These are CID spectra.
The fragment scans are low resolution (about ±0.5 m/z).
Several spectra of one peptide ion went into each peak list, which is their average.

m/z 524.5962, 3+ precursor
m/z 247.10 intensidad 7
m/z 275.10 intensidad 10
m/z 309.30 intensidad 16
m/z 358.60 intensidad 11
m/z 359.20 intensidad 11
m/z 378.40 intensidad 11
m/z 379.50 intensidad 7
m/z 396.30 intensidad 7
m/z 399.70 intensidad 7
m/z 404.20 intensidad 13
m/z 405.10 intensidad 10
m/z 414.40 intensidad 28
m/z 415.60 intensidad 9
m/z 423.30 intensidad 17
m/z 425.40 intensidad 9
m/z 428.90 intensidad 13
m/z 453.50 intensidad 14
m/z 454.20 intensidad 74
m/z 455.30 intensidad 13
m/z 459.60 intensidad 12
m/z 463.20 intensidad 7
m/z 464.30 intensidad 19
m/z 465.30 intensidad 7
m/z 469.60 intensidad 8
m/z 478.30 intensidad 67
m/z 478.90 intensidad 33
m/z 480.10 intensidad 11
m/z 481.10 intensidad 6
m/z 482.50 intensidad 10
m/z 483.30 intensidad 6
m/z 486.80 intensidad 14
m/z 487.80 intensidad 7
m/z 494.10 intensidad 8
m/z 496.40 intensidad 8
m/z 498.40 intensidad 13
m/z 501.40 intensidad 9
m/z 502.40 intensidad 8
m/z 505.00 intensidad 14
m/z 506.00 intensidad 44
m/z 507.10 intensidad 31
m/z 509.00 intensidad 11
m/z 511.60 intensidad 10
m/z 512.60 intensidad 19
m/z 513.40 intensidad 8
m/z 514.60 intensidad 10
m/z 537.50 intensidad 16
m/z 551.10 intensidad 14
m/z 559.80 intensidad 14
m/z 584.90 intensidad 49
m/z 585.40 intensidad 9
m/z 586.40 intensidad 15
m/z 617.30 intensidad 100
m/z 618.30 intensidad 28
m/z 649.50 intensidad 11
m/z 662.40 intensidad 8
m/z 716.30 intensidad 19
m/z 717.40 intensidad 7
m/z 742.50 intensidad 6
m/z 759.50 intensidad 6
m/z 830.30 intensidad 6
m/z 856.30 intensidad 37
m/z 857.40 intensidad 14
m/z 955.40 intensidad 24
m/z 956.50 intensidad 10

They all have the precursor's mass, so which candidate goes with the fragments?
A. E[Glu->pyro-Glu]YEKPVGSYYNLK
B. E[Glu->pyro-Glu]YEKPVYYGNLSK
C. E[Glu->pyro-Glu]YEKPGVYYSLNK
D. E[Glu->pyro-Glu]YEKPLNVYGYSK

Pick D, E[Glu->pyro-Glu]YEKPLNVYGYSK. Matched fragment ions of the b and y series: 5 for A, 4 for B, 4 for C and 17 for D.

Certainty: near certain
Annotation:
a2	247.10
b2	275.10
y5^2+	309.30
y6^2+	358.60
b3	404.20
b7^2+	428.90
y4	454.20
y4 13C	455.30
y8-18^2+	463.20
b8^2+	478.30
b9^2+	559.80
y10^2+	584.90
y5	617.30
y5 13C	618.30
y11^2+	649.50
y6	716.30
y6 13C	717.40
b6	742.50
y7	830.30
b7	856.30
b7 13C	857.40
b8	955.40
b8 13C	956.50